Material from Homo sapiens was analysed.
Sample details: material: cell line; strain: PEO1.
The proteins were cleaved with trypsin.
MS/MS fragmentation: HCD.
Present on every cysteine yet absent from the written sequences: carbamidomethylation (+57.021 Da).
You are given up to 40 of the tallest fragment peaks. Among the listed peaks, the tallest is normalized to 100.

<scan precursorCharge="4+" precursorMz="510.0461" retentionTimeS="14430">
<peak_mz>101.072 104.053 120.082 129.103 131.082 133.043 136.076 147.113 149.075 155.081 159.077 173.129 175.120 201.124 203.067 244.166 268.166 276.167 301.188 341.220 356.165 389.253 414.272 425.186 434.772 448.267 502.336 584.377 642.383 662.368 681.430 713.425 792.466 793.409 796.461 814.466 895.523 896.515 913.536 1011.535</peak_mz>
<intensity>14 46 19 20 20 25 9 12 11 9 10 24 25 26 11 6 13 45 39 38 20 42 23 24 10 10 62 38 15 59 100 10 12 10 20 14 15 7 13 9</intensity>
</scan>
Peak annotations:
- 147.113: y1+ +K
- 244.166: y2+ +P
- 301.188: y3+ +G
- 414.272: y4+ +L
- 584.377: y6+ +GL
- 681.430: y7+ +P
- 341.220: y7++
- 159.077: b2+ +SA
- 642.383: b6+
- 713.425: b7+ +A
- 814.466: b8+ +T
- 913.536: b9+ +V
- 129.103: y1-H2O+
- 792.466: y8-NH3+
- 796.461: b8-H2O+
- 895.523: b9-H2O+
- 896.515: b9-NH3+
- 448.267: b9-H2O++
- 131.082: a2+
- 155.081: int. PG
- 173.129: int. TV-CO
- 201.124: int. TV
- 203.067: int. SD
- 268.166: int. PGL
- 101.072: Q immonium
Candidate sequences:
* SALKELATVLSDQPGLLGPK (0.99)
Bond coverage: 11 of 19
From protein: Nck-associated protein 1 (NCKAP1, Q9Y2A7)
Position in protein: 348-367
Protein's organism: Homo sapiens
Precursor neutral mass: 2036.155 Da
Stretches of unproven order: S1-A2, L3-L6, L10-Q13, G15-L16